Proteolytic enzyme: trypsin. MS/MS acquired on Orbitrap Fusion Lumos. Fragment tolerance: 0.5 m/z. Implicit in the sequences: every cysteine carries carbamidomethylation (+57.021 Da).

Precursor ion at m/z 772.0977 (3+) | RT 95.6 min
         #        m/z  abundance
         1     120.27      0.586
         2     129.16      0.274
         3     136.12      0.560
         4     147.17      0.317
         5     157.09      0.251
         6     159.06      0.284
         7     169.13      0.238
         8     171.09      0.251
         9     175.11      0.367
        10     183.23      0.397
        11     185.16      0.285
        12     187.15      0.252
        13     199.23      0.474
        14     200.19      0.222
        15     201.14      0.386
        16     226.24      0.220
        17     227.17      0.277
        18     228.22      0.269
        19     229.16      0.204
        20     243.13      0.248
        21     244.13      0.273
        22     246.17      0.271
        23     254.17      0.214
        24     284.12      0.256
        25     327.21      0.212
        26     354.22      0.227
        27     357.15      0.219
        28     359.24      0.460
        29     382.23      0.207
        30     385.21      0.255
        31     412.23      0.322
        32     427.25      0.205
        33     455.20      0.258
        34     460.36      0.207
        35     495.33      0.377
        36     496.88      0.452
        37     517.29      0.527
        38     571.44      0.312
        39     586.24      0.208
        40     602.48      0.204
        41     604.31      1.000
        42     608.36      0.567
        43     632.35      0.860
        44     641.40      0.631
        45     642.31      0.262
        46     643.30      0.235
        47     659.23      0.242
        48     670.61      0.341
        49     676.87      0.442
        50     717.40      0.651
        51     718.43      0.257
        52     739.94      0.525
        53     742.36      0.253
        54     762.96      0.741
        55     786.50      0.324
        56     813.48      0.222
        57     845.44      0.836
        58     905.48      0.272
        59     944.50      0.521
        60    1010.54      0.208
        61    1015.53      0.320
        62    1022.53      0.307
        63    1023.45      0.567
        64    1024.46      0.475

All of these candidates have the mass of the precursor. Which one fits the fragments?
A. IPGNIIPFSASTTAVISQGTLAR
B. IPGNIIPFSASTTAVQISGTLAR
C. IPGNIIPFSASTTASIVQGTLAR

Choice B (IPGNIIPFSASTTAVQISGTLAR). Matches among the b and y ions: 13 for A, 15 for B and 12 for C.

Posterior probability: 99%
Fragment assignments: y1-H2O at 157.09 | y1 at 175.11 | a2 at 183.23 | y2 at 246.17 | a4 at 354.22 | y3 at 359.24 | b4 at 382.23 | y4 at 460.36 | b5 at 495.33 | y5 at 517.29 | y6-H2O at 586.24 | y6 at 604.31 | b6 at 608.36 | b13-H2O(2+) at 641.40 | b14-H2O(2+) at 676.87 | y7 at 717.40 | y7 isotope at 718.43 | y8 at 845.44 | y9 at 944.50 | b10 at 1010.54 | y10 at 1015.53